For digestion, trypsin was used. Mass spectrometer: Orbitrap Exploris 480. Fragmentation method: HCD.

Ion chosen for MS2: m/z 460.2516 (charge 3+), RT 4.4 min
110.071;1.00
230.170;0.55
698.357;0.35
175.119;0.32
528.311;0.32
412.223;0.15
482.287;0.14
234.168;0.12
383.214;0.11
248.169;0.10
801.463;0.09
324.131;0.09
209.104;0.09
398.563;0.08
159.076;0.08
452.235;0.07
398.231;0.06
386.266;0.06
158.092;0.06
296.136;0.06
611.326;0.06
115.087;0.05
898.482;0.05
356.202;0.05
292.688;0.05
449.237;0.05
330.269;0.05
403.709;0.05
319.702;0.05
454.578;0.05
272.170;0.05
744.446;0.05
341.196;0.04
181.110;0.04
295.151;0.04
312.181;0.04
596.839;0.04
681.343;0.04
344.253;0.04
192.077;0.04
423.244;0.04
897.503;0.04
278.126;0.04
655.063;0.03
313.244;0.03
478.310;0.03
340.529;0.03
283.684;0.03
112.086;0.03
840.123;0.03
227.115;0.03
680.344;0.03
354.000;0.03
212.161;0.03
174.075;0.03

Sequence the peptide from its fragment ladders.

The 3+ precursor at m/z 460.2516 corresponds to a neutral mass of 1377.733 Da.

y-ion ladder, read starting at the C-terminus, from H2O plus a proton (19.018):
y1 175.119: +156.101 = R
y2 312.181: +137.062 = H
y3 383.214: +71.033 = A
y4 482.287: +99.073 = V
y5 611.326: +129.039 = E
y6 698.357: +87.031 = S
Beyond the last y ion, up to the whole peptide (MH+): 680.38 = residues not identified by this step

These singly charged ions give only part of the sequence: [gap 680.38]SEVAHR.

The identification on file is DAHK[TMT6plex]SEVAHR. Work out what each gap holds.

Gap 680.38 -> DAHK[TMT6plex] (680.381)
The whole peptide comes to 1377.732 Da, against 1377.733 measured.

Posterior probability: 99%
Matched peaks: imm H = 110.071 | imm R-NH3 = 112.086 | y1-NH3 = 158.092 | a2 = 159.076 | y1 = 175.119 | internal-AH-CO = 181.110 | internal-AH = 209.104 | cleaved tag = 230.170 | y2-NH3 = 295.151 | a3 = 296.136 | y2 = 312.181 | b3 = 324.131 | b4 2+ = 341.196 | y3 = 383.214 | y8 3+ = 398.231 | y8 3+ iso1 = 398.563 | b6 2+ = 449.237 | p-NH3 3+ = 454.578 | y4 = 482.287 | y7 2+ = 528.311 | y8 2+ = 596.839 | y5 = 611.326 | y6-H2O = 680.344 | y6 = 698.357